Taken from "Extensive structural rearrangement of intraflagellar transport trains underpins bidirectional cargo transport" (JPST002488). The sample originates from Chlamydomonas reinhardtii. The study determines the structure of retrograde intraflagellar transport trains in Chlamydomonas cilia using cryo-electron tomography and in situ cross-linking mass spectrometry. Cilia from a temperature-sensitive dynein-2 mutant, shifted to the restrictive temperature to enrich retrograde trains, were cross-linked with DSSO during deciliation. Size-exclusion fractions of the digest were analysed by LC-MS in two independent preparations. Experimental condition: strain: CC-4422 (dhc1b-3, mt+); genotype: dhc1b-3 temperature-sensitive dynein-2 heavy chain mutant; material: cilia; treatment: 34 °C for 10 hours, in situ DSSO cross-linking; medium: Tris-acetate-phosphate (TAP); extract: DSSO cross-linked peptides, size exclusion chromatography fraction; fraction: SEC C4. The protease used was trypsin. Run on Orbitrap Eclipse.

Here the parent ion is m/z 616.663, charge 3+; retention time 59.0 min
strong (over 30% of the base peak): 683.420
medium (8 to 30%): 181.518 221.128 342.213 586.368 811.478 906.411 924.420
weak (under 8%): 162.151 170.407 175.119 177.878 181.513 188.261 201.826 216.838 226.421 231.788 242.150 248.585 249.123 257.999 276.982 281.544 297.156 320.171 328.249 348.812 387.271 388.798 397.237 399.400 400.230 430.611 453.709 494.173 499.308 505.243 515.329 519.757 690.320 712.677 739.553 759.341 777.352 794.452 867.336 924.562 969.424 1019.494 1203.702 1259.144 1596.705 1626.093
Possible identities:
1. TFAGQGGASFLQPAQLVR (99%)
Matched intensity: 70% | Protein's organism: Chlamydomonas reinhardtii
What each peak is: {"y1": 175.12, "a2": 221.13, "int(LQ)": 242.15, "b2": 249.12, "int(QPA)": 297.16, "y6^2": 342.21, "y3": 387.27, "b5": 505.24, "y4": 515.33, "y5": 586.37, "y6": 683.42, "b8": 690.32, "b9-H2O": 759.34, "b9": 777.35, "y7-NH3": 794.45, "y7": 811.48, "b10-H2O": 906.41, "b10": 924.42, "y8": 924.56, "b11-H2O": 1019.49}